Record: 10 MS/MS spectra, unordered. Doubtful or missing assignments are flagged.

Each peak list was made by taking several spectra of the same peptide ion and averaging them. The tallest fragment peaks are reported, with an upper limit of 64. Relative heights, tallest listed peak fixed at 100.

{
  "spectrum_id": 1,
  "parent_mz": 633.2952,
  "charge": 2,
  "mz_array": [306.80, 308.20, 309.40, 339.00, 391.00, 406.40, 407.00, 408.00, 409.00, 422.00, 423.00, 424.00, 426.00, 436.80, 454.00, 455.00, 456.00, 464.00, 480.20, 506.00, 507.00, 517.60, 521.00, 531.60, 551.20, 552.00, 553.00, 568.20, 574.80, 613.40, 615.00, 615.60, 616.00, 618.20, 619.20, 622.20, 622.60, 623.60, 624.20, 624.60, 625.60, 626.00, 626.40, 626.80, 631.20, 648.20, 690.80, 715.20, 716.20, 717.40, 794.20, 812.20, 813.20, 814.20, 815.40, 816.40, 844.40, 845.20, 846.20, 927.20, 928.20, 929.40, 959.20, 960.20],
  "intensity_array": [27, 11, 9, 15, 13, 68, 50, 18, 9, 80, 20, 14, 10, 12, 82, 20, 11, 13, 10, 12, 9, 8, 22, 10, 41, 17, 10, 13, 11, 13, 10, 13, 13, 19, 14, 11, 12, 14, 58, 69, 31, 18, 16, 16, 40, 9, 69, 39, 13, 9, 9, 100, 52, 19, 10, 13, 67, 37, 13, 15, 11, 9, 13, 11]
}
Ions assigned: y2 (306.80) | y3 (422.00) | y4 (521.00) | y5 (618.20) | y6 (715.20) | y7 (812.20) | y7++ (406.40) | y8 (927.20) | b3 (339.00) | b4 (454.00) | b5 (551.20) | b6 (648.20) | b8 (844.40) | b9 (959.20) | a4 (426.00) | parent-H2O++ (624.20) | y3 13C (423.00) | b4 13C (455.00) | y6 13C (716.20) | y7 13C (813.20) | y8 13C (928.20)
What it could be:
1. Q[Gln->pyro-Glu]INDPPPVDC[Carbamidomethyl]K (prob. 0.99)
Mods: cyclisation to pyroglutamate on Q1 and carbamidomethylation on C10 | Bond coverage: 7 of 10

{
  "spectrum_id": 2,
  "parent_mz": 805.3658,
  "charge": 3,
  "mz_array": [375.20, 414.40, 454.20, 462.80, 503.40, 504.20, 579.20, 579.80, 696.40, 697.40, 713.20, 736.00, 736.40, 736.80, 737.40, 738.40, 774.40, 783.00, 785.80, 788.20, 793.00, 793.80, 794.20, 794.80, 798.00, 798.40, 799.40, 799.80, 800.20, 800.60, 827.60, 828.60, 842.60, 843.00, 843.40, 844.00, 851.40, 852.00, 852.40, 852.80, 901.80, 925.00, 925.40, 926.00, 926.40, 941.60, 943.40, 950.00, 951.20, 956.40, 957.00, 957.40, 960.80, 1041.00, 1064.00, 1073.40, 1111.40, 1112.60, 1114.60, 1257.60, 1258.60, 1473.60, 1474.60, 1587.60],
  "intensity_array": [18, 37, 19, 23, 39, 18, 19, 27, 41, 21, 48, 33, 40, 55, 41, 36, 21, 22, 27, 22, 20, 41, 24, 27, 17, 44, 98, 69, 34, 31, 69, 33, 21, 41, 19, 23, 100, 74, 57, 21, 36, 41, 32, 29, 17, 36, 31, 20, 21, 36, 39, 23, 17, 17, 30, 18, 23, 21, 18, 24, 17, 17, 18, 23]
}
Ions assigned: y3 (375.20) | y4 (503.40) | y7 (827.60) | y7++ (414.40) | y8 (941.60) | y10++ (579.20) | y12++ (736.80) | y14++ (851.40) | y15++ (925.00) | y16++ (960.80) | b6 (713.20) | b8 (943.40) | b10 (1257.60) | b12 (1473.60) | b12++ (737.40) | b13 (1587.60) | b13++ (794.20) | b14++ (843.00) | b16++ (956.40) | b18++ (1064.00) | b9-H2O or b19-H2O++ (1111.40) | parent-H2O+++ (799.40) | y4 13C (504.20) | y7 13C (828.60) | b10 13C (1258.60) | b12 13C (1474.60)
What it could be:
1. GNYC[Carbamidomethyl]AFTEWQSENPNIQSIR (prob. 0.99)
Mods: carbamidomethylation on C4 | Bond coverage: 11 of 19

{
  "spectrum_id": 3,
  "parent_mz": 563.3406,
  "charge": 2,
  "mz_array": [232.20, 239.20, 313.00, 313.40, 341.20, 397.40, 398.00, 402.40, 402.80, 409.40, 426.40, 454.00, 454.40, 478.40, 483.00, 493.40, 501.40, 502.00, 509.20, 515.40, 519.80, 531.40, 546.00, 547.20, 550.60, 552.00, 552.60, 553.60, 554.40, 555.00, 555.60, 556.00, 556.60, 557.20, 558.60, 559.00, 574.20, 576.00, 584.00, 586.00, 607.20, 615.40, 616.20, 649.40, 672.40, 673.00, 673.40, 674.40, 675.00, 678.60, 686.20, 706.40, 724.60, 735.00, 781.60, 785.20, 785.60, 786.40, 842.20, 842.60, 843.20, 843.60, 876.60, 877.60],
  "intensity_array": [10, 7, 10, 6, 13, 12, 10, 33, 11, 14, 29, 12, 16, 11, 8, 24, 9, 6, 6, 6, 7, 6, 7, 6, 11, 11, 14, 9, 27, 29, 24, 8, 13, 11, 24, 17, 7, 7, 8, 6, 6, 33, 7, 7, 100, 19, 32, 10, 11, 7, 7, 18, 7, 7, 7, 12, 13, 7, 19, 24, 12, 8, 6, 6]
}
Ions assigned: y2 (232.20) | y4 (402.40) | y5 (501.40) | y6 (558.60) | y7 (615.40) | y8 (672.40) | y9 (785.60) | y10 (842.60) | y11++ (478.40) | b4 (341.20) | b5 (454.40) | b9 (724.60) | b10 (781.60) | b6-H2O (493.40) | b9-H2O (706.40) | b11-H2O (876.60) | a4 (313.40) | a5 (426.40) | parent-H2O++ (554.40) | y9 13C (786.40)
What it could be:
1. LGLGLGGGVGLGR (prob. 0.99)
Mods: none | Bond coverage: 10 of 12

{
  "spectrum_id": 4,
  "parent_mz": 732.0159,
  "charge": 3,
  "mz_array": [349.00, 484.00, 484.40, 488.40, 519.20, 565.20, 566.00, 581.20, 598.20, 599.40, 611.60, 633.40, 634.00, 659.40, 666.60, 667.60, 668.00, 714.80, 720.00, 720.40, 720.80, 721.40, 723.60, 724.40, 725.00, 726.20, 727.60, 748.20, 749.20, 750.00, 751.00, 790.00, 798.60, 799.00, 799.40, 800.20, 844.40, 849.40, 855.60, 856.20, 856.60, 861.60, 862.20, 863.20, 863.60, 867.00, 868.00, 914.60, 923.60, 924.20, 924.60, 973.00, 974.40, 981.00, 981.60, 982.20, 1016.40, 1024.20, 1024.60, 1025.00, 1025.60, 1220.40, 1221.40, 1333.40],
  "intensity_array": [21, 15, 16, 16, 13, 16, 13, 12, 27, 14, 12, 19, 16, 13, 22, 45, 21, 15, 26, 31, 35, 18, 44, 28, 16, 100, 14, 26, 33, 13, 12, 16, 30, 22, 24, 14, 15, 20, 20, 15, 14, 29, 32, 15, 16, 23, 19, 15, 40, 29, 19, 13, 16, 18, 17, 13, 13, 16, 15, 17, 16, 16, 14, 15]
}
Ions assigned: y3 (349.00) | y5 (519.20) | y6 (633.40) | y7 (748.20) | y9 (974.40) | y14++ (799.00) | y15++ (856.20) | b4 (484.00) | b5 (598.20) | b10 (1220.40) | b11 (1333.40) | b11++ (667.60) | b12++ (723.60) | b15++ (867.00) | b16++ (923.60) | b17++ (981.00) | y8-NH3 (844.40) | b5-NH3 (581.20) | b18++ or y18-H2O++ (1024.60) | parent-H2O+++ (726.20) | b10 13C (1221.40)
What it could be:
1. QELLNPSDC[Carbamidomethyl]YILDNGLDSK (prob. 0.99)
Mods: carbamidomethylation on C9 | Bond coverage: 10 of 18

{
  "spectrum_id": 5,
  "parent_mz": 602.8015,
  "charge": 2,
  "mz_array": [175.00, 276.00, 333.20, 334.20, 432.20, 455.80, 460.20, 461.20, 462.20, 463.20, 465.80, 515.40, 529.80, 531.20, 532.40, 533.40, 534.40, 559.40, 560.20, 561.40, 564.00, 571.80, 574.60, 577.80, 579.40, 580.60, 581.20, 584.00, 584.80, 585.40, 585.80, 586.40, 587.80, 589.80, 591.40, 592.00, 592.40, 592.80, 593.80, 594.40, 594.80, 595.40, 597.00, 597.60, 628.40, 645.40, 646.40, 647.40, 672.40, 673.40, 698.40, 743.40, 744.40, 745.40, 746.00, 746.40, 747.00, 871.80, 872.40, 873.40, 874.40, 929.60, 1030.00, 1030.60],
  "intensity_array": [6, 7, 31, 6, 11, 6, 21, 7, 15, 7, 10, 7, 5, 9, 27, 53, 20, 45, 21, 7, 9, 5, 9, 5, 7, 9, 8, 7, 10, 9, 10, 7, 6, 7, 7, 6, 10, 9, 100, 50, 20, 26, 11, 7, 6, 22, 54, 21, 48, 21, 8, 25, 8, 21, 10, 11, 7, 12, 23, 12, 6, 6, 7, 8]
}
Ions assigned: y1 (175.00) | y3 (333.20) | y4 (462.20) | y5 (533.40) | y6 (646.40) | y7 (745.40) | b5 (460.20) | b6 (559.40) | b7 (672.40) | b8 (743.40) | b9 (872.40) | b10 (929.60) | b11 (1030.60) | y6-H2O (628.40) | a5 (432.20) | parent-H2O++ (593.80) | b5 13C (461.20) | y5 13C (534.40) | y6 13C (647.40) | b7 13C (673.40) | b8 13C (744.40) | b9 13C (873.40)
What it could be:
1. Q[Gln->pyro-Glu]AGGYVIAEGTR (prob. 0.99)
Mods: cyclisation to pyroglutamate on Q1 | Bond coverage: 7 of 11

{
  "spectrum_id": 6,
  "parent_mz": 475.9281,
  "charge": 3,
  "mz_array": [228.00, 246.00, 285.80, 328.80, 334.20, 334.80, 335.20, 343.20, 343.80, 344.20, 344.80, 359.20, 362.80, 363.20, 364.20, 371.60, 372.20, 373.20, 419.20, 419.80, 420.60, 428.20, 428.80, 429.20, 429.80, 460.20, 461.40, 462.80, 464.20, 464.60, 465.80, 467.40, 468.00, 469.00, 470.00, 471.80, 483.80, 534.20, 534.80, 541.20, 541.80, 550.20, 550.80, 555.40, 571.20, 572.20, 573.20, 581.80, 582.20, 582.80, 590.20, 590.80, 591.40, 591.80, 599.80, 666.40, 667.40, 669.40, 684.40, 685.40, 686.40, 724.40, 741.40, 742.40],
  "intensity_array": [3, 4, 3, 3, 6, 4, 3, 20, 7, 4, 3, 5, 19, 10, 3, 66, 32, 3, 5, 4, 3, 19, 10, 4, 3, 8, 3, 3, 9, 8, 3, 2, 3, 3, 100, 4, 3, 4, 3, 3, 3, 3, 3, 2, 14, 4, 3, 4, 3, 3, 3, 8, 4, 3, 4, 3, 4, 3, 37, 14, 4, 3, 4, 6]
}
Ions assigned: y3 (359.20) | y4 (460.20) | y7 (742.40) | y7++ (372.20) | y8++ (428.20) | b5 (571.20) | b6 (684.40) | b7 (741.40) | parent-H2O+++ (470.00) | y4 13C (461.40) | b5 13C (572.20)
What it could be:
1. INVDEIGPQTLAR (prob. 0.99)
Mods: none | Bond coverage: 5 of 12

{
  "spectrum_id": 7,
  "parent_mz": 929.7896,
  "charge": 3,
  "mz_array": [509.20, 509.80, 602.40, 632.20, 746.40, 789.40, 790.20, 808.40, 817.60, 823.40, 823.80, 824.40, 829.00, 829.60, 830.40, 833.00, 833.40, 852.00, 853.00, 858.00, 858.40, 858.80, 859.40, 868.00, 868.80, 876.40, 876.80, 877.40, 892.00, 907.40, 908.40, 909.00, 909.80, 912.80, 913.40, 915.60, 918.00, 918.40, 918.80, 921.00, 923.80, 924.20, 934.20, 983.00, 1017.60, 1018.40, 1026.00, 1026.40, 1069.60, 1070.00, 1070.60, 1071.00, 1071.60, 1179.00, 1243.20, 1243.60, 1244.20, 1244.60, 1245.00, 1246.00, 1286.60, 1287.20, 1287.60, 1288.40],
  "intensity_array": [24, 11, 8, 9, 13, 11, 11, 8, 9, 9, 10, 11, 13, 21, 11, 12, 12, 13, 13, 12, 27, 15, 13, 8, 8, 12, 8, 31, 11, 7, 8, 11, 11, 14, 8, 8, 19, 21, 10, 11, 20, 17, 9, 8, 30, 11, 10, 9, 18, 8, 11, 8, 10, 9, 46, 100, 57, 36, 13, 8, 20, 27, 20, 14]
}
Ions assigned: y10 (1017.60) | y12++ (602.40) | y16++ (789.40) | y17++ (833.00) | y18++ (876.40) | y20++ (983.00) | y21++ (1026.00) | y22++ (1069.60) | y25++ (1243.60) | b8 (824.40) | b6-H2O (632.20) | y26++ or y13-H2O (1286.60) | y10 13C (1018.40)
What it could be:
1. NTSPSYSSVLSSSGETSVPAQGHLAAPR (prob. 0.90)
Mods: none | Bond coverage: 9 of 27

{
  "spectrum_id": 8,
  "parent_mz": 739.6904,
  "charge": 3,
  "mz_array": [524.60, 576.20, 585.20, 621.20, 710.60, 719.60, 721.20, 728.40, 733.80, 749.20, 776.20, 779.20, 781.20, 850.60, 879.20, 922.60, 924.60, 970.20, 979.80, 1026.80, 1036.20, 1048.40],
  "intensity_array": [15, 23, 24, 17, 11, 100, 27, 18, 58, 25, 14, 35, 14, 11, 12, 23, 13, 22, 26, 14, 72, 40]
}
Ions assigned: y6 (749.20) | y9 (1048.40) | y9++ (524.60) | y13++ (719.60) | y14++ (776.20) | b7 (779.20) | b11++ (585.20) | b12++ (621.20) | b16++ (879.20) | b17++ (922.60) | b18++ (979.80) | b19++ (1036.20) | b11-H2O++ (576.20) | b19-H2O++ (1026.80) | parent-H2O+++ (733.80)
What it could be:
1. GYTSWAIGM[Oxidation]SVADLC[Carbamidomethyl]ESILK (prob. 0.60)

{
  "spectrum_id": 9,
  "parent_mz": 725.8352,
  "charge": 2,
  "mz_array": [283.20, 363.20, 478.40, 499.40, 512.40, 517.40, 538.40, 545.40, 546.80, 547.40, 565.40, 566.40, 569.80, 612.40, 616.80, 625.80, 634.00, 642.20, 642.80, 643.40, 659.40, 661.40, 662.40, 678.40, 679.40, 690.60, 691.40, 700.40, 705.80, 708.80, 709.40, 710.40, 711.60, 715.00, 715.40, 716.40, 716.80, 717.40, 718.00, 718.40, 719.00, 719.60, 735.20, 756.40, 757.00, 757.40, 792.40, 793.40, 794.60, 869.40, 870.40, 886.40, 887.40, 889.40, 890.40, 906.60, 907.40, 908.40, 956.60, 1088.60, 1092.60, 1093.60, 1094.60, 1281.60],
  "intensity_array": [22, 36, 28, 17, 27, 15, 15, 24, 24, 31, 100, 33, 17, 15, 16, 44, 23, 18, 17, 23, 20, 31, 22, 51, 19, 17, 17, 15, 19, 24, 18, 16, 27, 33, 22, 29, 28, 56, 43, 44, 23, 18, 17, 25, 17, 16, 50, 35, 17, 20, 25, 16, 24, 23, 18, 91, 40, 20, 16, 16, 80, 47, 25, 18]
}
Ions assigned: y3 (363.20) | y4 (478.40) | y5 (565.40) | y6 (678.40) | y7 (792.40) | y8 (906.60) | y9 (1092.60) | y9++ (546.80) | y10++ (612.40) | b5 (545.40) | b6 (659.40) | b8 (886.40) | b10 (1088.60) | y8-NH3 (889.40) | b7-NH3 (756.40) | b8-NH3 (869.40) | b9-NH3 (956.60) | a5 (517.40) | parent-H2O++ (716.80) | y5 13C (566.40) | y6 13C (679.40) | y8 13C (907.40) | y9 13C (1093.60)
What it could be:
1. LGGMWNNLSDSEK (prob. 0.99)
Mods: none | Bond coverage: 8 of 12

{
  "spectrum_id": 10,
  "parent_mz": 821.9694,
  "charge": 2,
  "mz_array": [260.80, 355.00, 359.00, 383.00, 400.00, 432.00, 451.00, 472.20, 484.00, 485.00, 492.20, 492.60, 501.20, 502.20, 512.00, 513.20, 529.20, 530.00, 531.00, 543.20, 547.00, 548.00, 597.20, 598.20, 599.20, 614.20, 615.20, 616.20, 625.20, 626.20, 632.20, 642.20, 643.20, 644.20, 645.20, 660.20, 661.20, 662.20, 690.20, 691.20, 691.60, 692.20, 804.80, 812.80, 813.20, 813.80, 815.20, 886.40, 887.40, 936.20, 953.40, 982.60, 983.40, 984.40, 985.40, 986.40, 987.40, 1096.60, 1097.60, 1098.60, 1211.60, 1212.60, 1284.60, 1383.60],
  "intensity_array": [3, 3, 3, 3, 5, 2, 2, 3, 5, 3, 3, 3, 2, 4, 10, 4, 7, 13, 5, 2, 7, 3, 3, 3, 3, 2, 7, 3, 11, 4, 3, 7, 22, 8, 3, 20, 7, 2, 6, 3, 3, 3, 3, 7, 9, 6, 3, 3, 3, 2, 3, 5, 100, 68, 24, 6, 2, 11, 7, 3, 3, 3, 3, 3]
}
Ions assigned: y3 (359.00) | y4 (472.20) | y5 (543.20) | y6 (690.20) | y8 (886.40) | y9 (983.40) | y9++ (492.20) | y10 (1096.60) | y11 (1211.60) | b4 (432.00) | b5 (547.00) | b6 (660.20) | b9 (953.40) | b12 (1284.60) | b5-H2O (529.20) | b5-NH3 (530.00) | b6-H2O (642.20) | b6-NH3 (643.20) | a6 (632.20) | b5-NH3 13C (531.00) | b5 13C (548.00) | b6-NH3 13C (644.20) | b6 13C (661.20) | y6 13C (691.20) | y9 13C (984.40) | y10 13C (1097.60) | y11 13C (1212.60)
What it could be:
1. FLGNDLPPVFAIIAR (prob. 0.99)
Mods: none | Bond coverage: 8 of 14

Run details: The specimen is from Danio rerio. For these spectra the fragmentation method was CID. Expect fragment mass errors of up to 0.5 m/z.